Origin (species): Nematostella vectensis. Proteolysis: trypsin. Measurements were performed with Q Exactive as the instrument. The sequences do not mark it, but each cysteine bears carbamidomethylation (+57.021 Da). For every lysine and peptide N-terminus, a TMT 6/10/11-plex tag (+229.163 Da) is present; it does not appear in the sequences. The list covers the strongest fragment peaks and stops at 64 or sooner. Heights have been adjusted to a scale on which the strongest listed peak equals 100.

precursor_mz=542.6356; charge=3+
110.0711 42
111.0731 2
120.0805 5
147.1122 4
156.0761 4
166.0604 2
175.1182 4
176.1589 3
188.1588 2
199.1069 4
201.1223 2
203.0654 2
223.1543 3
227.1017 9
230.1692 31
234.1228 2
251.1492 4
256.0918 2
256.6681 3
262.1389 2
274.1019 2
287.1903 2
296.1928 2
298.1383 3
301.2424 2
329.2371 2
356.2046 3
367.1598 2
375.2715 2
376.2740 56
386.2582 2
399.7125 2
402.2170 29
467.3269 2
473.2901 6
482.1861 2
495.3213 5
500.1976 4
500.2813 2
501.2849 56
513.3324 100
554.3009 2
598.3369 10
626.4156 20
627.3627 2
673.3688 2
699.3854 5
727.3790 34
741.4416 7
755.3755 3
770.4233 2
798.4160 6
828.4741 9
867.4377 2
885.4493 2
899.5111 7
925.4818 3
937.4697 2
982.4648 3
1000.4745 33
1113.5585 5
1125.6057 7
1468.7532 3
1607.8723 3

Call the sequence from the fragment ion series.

The neutral mass calculated from the precursor m/z 542.6356 and charge 3+ is 1624.885 Da.

We read the y series from the C-terminus, starting from water plus a proton (19.018):
y1 376.2740: +357.2562 = K(+229.16)
y2 513.3324: +137.0584 = H
y3 626.4156: +113.0832 = L/I
y4 741.4416: +115.0260 = D
y5 828.4741: +87.0325 = S
y6 899.5111: +71.0370 = A
y8 1125.6057: +226.0946 = a gap (could be E + P, in either order)
Step from the final y ion to the whole peptide (MH+): 500.29 = a gap (could be D + R, after taking off the terminal +229.16, in either order)

With a proton (1.007) as the starting point, the b ladder from the N-terminus reads:
b1 287.1903: +286.1830 = G with the terminal +229.16
b2 402.2170: +115.0267 = D
b3 501.2849: +99.0679 = V
b4 598.3369: +97.0520 = P
b5 727.3790: +129.0421 = E
b6 798.4160: +71.0370 = A
b7 885.4493: +87.0333 = S
b8 1000.4745: +115.0252 = D
b9 1113.5585: +113.0840 = L/I
The whole peptide (MH+ - H2O) lies 494.32 above the last b ion, matching a gap (could be H + K(+229.16), in either order)

The peptide comes out as GDVPEASDLHK, calculated mass 1624.883 Da. Note that the steps do not separate L from I.

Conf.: 0.99
Assigned peaks:
- 110.07: immonium H
- 111.07: immonium H iso1
- 199.11: int PE-CO
- 203.07: int SD
- 223.15: int LH-CO
- 227.10: int PE
- 230.17: tag ion
- 251.15: int LH
- 256.09: int ASD-H2O
- 274.10: int ASD
- 287.19: b1
- 298.14: int PEA
- 376.27: y1
- 402.22: b2
- 473.29: a3
- 495.32: y2-H2O
- 500.20: int PEASD
- 501.28: b3
- 513.33: y2
- 554.30: y8-H2O²⁺
- 598.34: b4
- 626.42: y3
- 699.39: a5
- 727.38: b5
- 741.44: y4
- 770.42: a6
- 798.42: b6
- 828.47: y5
- 867.44: b7-H2O
- 885.45: b7
- 899.51: y6
- 982.46: b8-H2O
- 1000.47: b8
- 1113.56: b9
- 1125.61: y8